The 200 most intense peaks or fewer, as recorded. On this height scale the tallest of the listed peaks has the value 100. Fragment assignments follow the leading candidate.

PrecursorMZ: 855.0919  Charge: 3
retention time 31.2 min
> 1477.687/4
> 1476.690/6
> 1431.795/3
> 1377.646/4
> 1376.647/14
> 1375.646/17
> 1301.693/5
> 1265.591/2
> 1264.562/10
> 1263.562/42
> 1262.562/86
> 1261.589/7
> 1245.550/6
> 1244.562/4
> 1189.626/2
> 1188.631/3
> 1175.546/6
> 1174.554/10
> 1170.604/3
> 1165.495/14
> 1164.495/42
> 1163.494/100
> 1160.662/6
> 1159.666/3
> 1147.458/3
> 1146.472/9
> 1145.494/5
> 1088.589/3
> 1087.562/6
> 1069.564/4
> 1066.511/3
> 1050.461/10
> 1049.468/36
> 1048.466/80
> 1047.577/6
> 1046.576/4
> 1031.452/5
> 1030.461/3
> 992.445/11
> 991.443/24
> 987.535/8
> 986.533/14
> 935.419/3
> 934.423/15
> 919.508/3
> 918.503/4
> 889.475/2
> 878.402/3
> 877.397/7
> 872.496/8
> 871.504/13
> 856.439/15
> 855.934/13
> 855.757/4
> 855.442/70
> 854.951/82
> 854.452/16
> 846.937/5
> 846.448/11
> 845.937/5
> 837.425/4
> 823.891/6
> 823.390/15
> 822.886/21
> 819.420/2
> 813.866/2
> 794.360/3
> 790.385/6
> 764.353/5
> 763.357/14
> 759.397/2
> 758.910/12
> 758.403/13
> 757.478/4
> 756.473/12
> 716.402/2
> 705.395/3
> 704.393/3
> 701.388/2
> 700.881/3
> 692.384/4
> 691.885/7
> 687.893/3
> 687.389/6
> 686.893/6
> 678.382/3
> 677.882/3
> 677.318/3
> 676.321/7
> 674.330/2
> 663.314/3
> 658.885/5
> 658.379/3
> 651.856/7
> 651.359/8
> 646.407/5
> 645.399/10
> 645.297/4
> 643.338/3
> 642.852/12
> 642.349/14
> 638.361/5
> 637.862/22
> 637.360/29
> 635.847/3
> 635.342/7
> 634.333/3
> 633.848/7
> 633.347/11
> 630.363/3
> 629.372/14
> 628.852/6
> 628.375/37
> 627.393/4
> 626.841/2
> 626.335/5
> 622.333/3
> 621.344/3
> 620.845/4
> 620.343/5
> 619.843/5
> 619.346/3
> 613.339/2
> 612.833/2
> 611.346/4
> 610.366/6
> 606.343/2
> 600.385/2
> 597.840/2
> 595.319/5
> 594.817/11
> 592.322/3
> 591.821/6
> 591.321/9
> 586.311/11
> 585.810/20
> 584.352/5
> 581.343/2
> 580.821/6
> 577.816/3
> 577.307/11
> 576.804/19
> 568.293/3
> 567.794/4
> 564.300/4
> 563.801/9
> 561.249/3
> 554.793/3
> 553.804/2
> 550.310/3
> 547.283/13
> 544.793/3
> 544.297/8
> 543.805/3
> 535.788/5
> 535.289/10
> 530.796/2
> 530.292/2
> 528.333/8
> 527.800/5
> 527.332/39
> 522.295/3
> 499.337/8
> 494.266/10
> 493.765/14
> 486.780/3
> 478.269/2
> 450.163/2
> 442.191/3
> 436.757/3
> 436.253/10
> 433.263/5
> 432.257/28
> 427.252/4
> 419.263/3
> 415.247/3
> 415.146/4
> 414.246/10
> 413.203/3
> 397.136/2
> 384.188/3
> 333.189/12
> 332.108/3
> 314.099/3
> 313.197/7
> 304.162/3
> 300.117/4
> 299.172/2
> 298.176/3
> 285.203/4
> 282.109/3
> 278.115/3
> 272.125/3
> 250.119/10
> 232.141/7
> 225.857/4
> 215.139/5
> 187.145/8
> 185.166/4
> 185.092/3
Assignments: 232.141 -> y2 +GR, 333.189 -> y3 +T, 432.257 -> y4 +V, 547.283 -> y5 +D, 676.321 -> y6 +E, 763.357 -> y7 +S, 877.397 -> y8 +N, 934.423 -> y9 +G, 991.443 -> y10 +G, 1048.466 -> y11 +G, 1163.494 -> y12 +D, 1262.562 -> y13 +V, 1375.646 -> y14 +I, 1476.690 -> y15 +T, 313.197 -> b2 +(+57.02)-RV, 414.246 -> b3 +T, 527.332 -> b4 +I, 628.375 -> b5 +T, 756.473 -> b6 +K, 871.504 -> b7 +D, 436.253 -> b7++, 986.533 -> b8 +D, 493.765 -> b8++, 1087.562 -> b9 +T, 544.297 -> b9++, 1188.631 -> b10 +T, 594.817 -> b10++, 1301.693 -> b11 +I, 651.359 -> b11++, 700.881 -> b12++ +V, 758.403 -> b13++ +D, 1066.511 -> b20++, 1030.461 -> y11-H2O, 1031.452 -> y11-NH3, 1145.494 -> y12-H2O, 1146.472 -> y12-NH3, 1244.562 -> y13-H2O, 1245.550 -> y13-NH3, 610.366 -> b5-H2O, 611.346 -> b5-NH3, 427.252 -> b7-H2O++, 1069.564 -> b9-H2O, 535.289 -> b9-H2O++, 1170.604 -> b10-H2O, 585.810 -> b10-H2O++, 642.349 -> b11-H2O++, 691.885 -> b12-H2O++, 285.203 -> a2, 499.337 -> a4, 600.385 -> a5, 187.145 -> internal-TI-CO, 215.139 -> internal-TI, 272.125 -> internal-VDG, 314.099 -> internal-DDT-H2O, 332.108 -> internal-DDT, 415.247 -> b3 isotope, 433.263 -> y4 isotope, 436.757 -> b7++ isotope, 494.266 -> b8++ isotope, 528.333 -> b4 isotope, 535.788 -> b9-H2O++ isotope, 544.793 -> b9++ isotope, 586.311 -> b10-H2O++ isotope, 595.319 -> b10++ isotope, 642.852 -> b11-H2O++ isotope, 651.856 -> b11++ isotope, 677.318 -> y6 isotope, 692.384 -> b12-H2O++ isotope, 701.388 -> b12++ isotope, 757.478 -> b6 isotope, 758.910 -> b13++ isotope, 878.402 -> y8 isotope, 935.419 -> y9 isotope, 987.535 -> b8 isotope, 992.445 -> y10 isotope, 1049.468 -> y11 isotope, 1164.495 -> y12 isotope, 1165.495 -> y12 2nd isotope, 1189.626 -> b10 isotope, 1263.562 -> y13 isotope, 1264.562 -> y13 2nd isotope, 1376.647 -> y14 isotope, 1377.646 -> y14 2nd isotope, 1477.687 -> y15 isotope
Suggested sequence: (+57.02)-RVTITKDDTTIVDGGGNSEDVTGR, 75%
Observed mass: 2562.254 Da

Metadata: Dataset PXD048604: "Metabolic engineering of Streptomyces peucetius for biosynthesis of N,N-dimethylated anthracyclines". The origin of the sample is Streptomyces peucetius subsp. caesius. Cleavage enzyme: trypsin. Instrument: Q Exactive HF (fragmentation by HCD).